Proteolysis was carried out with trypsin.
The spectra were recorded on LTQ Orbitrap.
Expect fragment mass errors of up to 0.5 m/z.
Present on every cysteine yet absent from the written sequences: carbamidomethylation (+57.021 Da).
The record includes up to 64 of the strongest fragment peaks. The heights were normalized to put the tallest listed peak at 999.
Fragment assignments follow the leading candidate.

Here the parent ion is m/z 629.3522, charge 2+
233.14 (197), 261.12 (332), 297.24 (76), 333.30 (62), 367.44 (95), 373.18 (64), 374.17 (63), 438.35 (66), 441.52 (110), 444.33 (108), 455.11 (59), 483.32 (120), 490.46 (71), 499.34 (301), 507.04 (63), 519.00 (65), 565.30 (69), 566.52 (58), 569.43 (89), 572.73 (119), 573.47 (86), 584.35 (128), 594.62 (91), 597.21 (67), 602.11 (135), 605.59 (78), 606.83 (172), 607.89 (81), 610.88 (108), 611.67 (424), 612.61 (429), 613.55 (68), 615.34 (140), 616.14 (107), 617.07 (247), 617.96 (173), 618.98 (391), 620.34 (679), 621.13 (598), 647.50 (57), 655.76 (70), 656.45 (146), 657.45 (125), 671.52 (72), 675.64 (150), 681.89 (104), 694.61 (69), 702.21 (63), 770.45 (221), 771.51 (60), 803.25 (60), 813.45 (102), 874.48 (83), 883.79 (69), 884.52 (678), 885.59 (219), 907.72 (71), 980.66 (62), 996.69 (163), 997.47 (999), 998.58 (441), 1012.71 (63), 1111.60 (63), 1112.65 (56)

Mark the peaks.
y9 = 997.47, precursor-H2O++ = 620.34, y8 = 884.52, y9 isotope = 998.58, b2 = 261.12, y9++ = 499.34, y7 = 770.45, y8 isotope = 885.59, a2 = 233.14, y6 = 656.45, b5 = 602.11, b5-H2O = 584.35, y10++ = 572.73, y3 = 367.44, y5 = 569.43, b8-NH3 = 874.48, b6-H2O = 671.52, y4 = 438.35, y9-NH3 = 980.66, y7 isotope = 771.51, b7-NH3 = 803.25

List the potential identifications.
- IFINNSMATLK[+6.0201]: almost certain, 99%